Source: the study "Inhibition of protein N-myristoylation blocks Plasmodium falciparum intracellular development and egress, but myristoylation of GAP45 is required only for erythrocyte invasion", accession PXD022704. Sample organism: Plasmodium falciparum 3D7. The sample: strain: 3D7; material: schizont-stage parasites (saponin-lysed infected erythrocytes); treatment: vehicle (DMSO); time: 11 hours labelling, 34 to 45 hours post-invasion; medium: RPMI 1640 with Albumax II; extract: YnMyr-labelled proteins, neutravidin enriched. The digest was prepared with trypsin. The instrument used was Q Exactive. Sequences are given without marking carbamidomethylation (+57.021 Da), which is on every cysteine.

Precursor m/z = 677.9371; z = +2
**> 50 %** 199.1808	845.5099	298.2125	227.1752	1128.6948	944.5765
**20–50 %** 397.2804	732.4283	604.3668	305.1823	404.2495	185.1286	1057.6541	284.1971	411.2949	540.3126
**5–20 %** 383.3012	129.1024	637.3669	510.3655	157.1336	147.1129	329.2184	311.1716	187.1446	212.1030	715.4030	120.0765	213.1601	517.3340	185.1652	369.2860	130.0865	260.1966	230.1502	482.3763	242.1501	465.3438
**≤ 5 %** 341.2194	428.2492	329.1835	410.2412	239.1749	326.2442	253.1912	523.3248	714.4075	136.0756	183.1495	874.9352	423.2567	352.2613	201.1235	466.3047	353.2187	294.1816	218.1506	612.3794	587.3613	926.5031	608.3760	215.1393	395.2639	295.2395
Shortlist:
#1 LIALVIQSIVSAK, probability 0.99
Modified residues: none; Elemental formula: C63H115N15O17; Precursor mass error: +0.1 ppm; Explained intensity: 86%; Cleavages seen: 11 of 12; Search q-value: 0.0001; Protein match: Uncharacterized protein (PF3D7_1105800, Q8IIU5); Location: 196-208; Neutral mass: 1353.860 Da; Stretches of unproven order: none
Matched peaks:
199.1808 a2
845.5099 y8
298.2125 b3
227.1752 b2
1128.6948 y11
944.5765 y9
397.2804 IALV internal
732.4283 y7
604.3668 y6
305.1823 y3
404.2495 y4
185.1286 IA internal
1057.6541 y10
284.1971 ALV internal
411.2949 b4
383.3012 a4
129.1024 y1-H2O
510.3655 b5
157.1336 IA-CO internal
147.1129 y1
311.1716 IQS-H2O internal
715.4030 y7-NH3
213.1601 LV internal
517.3340 y5
185.1652 LV-CO internal
130.0865 y1-NH3
242.1501 IQ internal
341.2194 VIQ internal
428.2492 VIQS internal
329.1835 IQS internal
326.2442 LVI internal
714.4075 y7-H2O
423.2567 y8++
201.1235 y2-NH3
218.1506 y2
Another precursor seems to contribute: TKVPNPLTISTTEM(ox)EKFYENILK [z=4] - b2 230.1502, y2 260.1966, b3 329.2184, b5 540.3126, b6 637.3669, y7 926.5031